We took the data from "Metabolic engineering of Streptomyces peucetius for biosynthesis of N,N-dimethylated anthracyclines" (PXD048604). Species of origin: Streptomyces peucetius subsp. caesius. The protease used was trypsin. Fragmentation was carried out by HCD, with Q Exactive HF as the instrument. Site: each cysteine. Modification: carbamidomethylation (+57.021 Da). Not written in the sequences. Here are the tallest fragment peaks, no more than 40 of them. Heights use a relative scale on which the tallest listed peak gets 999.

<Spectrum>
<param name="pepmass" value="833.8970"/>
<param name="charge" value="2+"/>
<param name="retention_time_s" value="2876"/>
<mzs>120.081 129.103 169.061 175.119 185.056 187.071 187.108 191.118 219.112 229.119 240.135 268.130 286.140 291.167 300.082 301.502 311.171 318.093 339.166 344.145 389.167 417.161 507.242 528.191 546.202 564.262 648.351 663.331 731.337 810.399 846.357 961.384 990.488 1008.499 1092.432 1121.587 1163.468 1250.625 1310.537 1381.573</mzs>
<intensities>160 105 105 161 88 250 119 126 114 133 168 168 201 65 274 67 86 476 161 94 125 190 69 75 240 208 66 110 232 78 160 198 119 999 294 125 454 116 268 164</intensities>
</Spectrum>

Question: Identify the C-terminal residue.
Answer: Lysine, K.

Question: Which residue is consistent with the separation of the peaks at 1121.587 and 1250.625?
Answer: Observed 129.038, residue mass 129.043, matched to glutamate (E).

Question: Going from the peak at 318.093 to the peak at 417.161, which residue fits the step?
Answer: Peak-to-peak difference 99.068; matches valine (V), residue mass 99.068.

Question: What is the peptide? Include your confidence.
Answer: DSDVEIPTFVGSESGK (confidence 99%)

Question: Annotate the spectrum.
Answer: imm. F (120.081) | y_1-H2O (129.103) | b_2-H2O (185.056) | y_2-NH3 (187.108) | VE internal (229.119) | y_3 (291.167) | b_3-H2O (300.082) | b_3 (318.093) | DVE internal (344.145) | a_4 (389.167) | b_4 (417.161) | y_5 (507.242) | b_5-H2O (528.191) | b_5 (546.202) | y_6 (564.262) | y_7 (663.331) | y_8 (810.399) | y_10-H2O (990.488) | y_10 (1008.499) | y_11 (1121.587) | y_12 (1250.625)
Probably co-isolated: EGVAFAMDDYTYER [z=2] - y_1 (175.119) | b_2 (187.071) | b_3 (286.140) | y_5 (731.337) | y_6 (846.357) | y_7 (961.384) | y_8 (1092.432) | y_9 (1163.468) | y_10 (1310.537) | y_11 (1381.573)